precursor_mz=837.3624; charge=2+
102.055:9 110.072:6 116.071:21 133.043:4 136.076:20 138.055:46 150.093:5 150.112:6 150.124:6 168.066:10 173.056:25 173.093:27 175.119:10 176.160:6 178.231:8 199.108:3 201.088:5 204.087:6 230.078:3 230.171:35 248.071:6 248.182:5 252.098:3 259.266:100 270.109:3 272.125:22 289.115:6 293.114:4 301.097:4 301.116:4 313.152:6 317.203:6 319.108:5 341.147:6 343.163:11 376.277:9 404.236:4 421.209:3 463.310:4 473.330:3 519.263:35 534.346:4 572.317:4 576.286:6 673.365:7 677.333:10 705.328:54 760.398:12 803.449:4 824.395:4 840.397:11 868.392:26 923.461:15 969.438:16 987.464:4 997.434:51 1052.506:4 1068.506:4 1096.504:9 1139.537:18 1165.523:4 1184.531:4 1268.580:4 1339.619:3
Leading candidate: [TMT6plex]-SSDGEYEVSC[Carbamidomethyl]GTGP
Confidence: almost certain
Modifications: a TMT 6/10/11-plex tag on the N-terminus and carbamidomethylation on C10; Formula: C65[13C]4H105N16[15N]O29S; Theoretical neutral mass: 1672.7089 Da; Precursor mass error: +0.8 ppm; Share of listed intensity explained: 46%; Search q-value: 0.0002; Organism: Bacillus subtilis; Precursor neutral mass: 1672.710 Da
Annotation: {"705.33": "b5", "997.43": "b7", "519.26": "b3", "230.17": "tag ion", "173.09": "y2", "868.39": "b6", "116.07": "y1", "136.08": "imm(Y)", "969.44": "a7", "840.40": "a6", "677.33": "a5", "1096.50": "b8", "102.06": "imm(E)", "313.15": "y4-H2O", "576.29": "b4", "317.20": "b1", "319.11": "int. C[Carbamidomethyl]GT", "133.04": "imm(C(cam))", "1068.51": "a8", "1165.52": "b9-H2O", "301.10": "int. C[Carbamidomethyl]GT-H2O", "404.24": "b2"}

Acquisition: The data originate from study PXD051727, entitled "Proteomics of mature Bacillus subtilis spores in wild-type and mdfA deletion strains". The sample under study is from Bacillus subtilis PY79. Sample conditions: strain: PY79; material: mature spores; extract: high pH reversed-phase peptide fraction; fraction: 1. Digestion enzyme: trypsin. Which instrument? Orbitrap Fusion.